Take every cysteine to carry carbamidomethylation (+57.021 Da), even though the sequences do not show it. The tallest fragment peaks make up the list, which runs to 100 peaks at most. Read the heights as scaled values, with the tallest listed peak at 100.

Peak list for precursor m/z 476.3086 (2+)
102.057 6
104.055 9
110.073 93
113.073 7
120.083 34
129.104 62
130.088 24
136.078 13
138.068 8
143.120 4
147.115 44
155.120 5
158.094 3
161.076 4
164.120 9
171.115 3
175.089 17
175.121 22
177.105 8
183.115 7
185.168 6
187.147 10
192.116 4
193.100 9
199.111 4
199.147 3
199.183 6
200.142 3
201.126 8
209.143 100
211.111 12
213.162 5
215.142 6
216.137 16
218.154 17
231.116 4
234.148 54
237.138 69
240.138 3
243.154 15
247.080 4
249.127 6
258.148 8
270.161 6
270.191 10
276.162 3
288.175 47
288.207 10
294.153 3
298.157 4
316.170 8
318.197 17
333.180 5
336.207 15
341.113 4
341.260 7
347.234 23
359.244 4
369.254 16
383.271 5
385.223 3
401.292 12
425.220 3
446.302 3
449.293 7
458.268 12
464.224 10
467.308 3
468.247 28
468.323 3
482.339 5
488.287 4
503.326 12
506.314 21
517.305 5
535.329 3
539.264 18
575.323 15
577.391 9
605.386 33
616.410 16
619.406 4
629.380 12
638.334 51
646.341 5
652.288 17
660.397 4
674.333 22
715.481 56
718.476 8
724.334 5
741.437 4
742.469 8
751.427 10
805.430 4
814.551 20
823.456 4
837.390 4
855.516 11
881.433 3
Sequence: HVVLGVLSK (secure, 99%)
PTMs: none
Chemical formula: C44H78N12O11
Monoisotopic mass: 950.5913 Da
Share of listed intensity explained: 54%
Protein match: KDGP aldolase family protein (RAK27_10195, A0AAW9K5T9)
Position in protein: 34-42
Species: Carnobacterium maltaromaticum
Neutral mass: 950.603 Da
Stretches of unproven order: none
Assignments:
110.073 H immonium
129.104 y1-H2O
130.088 y1-NH3
143.120 LG-CO internal
147.115 y1
171.115 LG internal
183.115 LS-H2O internal
185.168 VL-CO internal
199.147 VV internal
201.126 LS internal
209.143 a2
213.162 VL internal
215.142 y4-NH3(2+)
216.137 y2-H2O
234.148 y2
237.138 b2
318.197 b3-H2O
336.207 b3
347.234 y3
369.254 VVLG internal
383.271 LGVL internal
446.302 y4
449.293 b4
467.308 precursor-H2O(2+)
503.326 y5
506.314 b5
577.391 a6
605.386 b6
616.410 y6
715.481 y7
718.476 b7
814.551 y8
Likely also present: LRDMTGVGMMDAK (3+, m/z 475.57): y2 218.154, y3 333.180, b3 385.223, y4 464.224, y6 652.288, b6 674.333

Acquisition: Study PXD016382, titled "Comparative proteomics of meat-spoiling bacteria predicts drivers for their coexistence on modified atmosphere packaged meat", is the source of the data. Experimental condition: material: bacterial cells; medium: meat simulation medium; time: exponential growth phase. Digestion was done with trypsin. Instrument used: Q Exactive HF-X. Fragmentation used: HCD.